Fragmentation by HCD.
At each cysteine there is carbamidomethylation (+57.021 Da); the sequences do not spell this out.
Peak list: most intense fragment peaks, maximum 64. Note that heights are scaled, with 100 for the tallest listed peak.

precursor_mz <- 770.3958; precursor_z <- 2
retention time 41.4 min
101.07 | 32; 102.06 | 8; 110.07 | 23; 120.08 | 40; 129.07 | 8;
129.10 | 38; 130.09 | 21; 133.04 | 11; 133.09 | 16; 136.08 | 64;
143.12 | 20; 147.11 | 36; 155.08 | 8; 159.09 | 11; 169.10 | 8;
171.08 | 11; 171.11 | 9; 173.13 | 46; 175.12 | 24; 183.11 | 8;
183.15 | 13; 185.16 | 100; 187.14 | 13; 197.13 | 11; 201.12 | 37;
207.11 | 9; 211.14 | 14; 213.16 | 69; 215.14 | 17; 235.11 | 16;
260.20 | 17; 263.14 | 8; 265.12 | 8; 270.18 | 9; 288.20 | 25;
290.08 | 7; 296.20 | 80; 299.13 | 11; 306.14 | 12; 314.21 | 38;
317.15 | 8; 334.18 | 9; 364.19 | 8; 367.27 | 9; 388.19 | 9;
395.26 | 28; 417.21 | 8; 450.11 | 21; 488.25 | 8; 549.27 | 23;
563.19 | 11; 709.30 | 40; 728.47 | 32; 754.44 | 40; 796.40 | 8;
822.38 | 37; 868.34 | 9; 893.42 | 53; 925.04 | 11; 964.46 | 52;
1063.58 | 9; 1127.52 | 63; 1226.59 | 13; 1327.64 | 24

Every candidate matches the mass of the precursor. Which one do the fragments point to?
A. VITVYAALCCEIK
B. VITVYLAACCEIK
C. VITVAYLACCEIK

A = VITVYAALCCEIK. b and y ions with a match: 12 for A, 10 for B and 10 for C.

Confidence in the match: 99%
Marked peaks: y(1) = 147.11 | y(2) = 260.20 | y(4) = 549.27 | y(5) = 709.30 | y(6) = 822.38 | y(7) = 893.42 | y(8) = 964.46 | y(9) = 1127.52 | y(10) = 1226.59 | y(11) = 1327.64 | b(2) = 213.16 | b(3) = 314.21 | y(1)-H2O = 129.10 | y(1)-NH3 = 130.09 | b(3)-H2O = 296.20 | b(4)-H2O = 395.26 | a(2) = 185.16 | int TV-CO = 173.13 | int TV-H2O = 183.11 | int IT-CO = 187.14 | int IT-H2O = 197.13 | int TV = 201.12 | int YA-CO = 207.11 | int IT = 215.14 | int YA = 235.11 | int VY = 263.14 | int CE = 290.08 | int YAA = 306.14 | int VYA = 334.18 | int TVY = 364.19 | int CCE = 450.11 | int LCCE = 563.19 | E immonium = 102.06 | C(cam) immonium = 133.04 | Y immonium = 136.08